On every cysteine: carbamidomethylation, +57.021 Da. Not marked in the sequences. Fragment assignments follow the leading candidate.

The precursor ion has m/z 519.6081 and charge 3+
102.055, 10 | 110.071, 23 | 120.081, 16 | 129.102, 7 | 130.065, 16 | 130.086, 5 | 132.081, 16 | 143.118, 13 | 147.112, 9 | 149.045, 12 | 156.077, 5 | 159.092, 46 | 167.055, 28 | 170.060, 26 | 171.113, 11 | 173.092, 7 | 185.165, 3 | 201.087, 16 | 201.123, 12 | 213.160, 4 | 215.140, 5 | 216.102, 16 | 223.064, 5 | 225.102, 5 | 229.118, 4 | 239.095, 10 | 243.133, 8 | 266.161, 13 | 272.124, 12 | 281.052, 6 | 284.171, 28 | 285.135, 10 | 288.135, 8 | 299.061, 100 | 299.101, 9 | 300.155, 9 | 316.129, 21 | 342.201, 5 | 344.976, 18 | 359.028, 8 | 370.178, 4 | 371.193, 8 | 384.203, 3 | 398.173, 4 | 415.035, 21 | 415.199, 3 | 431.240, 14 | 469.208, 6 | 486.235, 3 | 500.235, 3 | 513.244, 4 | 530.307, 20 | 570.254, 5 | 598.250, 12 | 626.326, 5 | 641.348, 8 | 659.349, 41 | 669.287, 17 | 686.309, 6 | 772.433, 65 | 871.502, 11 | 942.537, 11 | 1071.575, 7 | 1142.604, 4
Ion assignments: 772.433: y6, 159.092: Imm-W, 659.349: y5, 284.171: y2, 110.071: Imm-H, 316.129: b2, 530.307: y4, 120.081: Imm-F, 201.087: int. AE, 431.240: y3, 266.161: y2-H2O, 143.118: int. VA-CO, 272.124: int. AEA, 201.123: int. EV-CO, 871.502: y7, 942.537: y8, 171.113: int. VA, 285.135: int. FH, 102.055: Imm-E, 300.155: int. EVA, 147.112: y1, 641.348: y5-H2O, 371.193: int. VAEA, 288.135: a2, 243.133: int. LE, 129.102: y1-H2O, 1071.575: y9, 173.092: int. AE-CO, 686.309: b6, 342.201: int. VLE, 215.140: int. LE-CO, 130.086: y1-NH3, 1142.604: y10, 229.118: int. EV, 513.244: int. EVFH, 213.160: int. VL, 384.203: int. VFH, 185.165: int. VL-CO, 486.235: b4, 415.199: b3
Candidate sequences:
#1 WEVAEAVLEVFHK: 99%
PTMs: none; Chemical formula: C74H109N17O20; Error: -0.6 ppm; Share of listed intensity explained: 59%; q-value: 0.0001; Protein match: Nuclear pore complex protein Nup205 isoform X1 (nup205, A0A8M9PFD6); Observed mass: 1555.802 Da

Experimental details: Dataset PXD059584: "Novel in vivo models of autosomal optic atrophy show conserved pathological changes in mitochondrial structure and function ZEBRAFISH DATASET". The sample material stems from Danio rerio. Conditions of this sample: material: larval heads. Enzyme used for proteolysis: trypsin. The measurements were made on Q Exactive. Charge deconvolution was applied to those fragments whose charge was readable.